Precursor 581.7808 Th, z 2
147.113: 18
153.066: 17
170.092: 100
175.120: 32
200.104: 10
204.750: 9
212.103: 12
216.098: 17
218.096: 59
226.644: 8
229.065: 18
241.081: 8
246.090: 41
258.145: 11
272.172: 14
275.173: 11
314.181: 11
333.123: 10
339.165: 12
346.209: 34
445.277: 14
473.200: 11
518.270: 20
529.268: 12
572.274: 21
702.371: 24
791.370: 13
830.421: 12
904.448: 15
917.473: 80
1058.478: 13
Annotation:
147.113: y(1) +K
275.173: y(2) +Q
346.209: y(3) +A
445.277: y(4) +V
702.371: y(6) +EQ
917.473: y(8) +SQ
246.090: b(2) +NM
333.123: b(3) +S
258.145: y(2)-NH3
229.065: b(2)-NH3
218.096: a(2)
200.104: AQ internal
216.098: SQ internal
473.200: SQEQ internal
Suggested sequence: NMSQEQVAQK
Match probability: 0.99
Modifications: none
Calculated mass: 1161.5448 Da
Precursor mass error: +1.9 ppm
Bond coverage: 7 of 9
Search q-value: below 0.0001
Neutral mass: 1161.547 Da

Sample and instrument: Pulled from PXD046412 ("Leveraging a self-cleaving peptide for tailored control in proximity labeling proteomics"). The sample was obtained from Homo sapiens. The sample: material: cells; extract: streptavidin pull-down of biotinylated proteins. Enzyme: trypsin. Tandem mass spectra were obtained on Q Exactive HF. Fragment m/z values are singly charged equivalents where a charge could be assigned, and as recorded otherwise.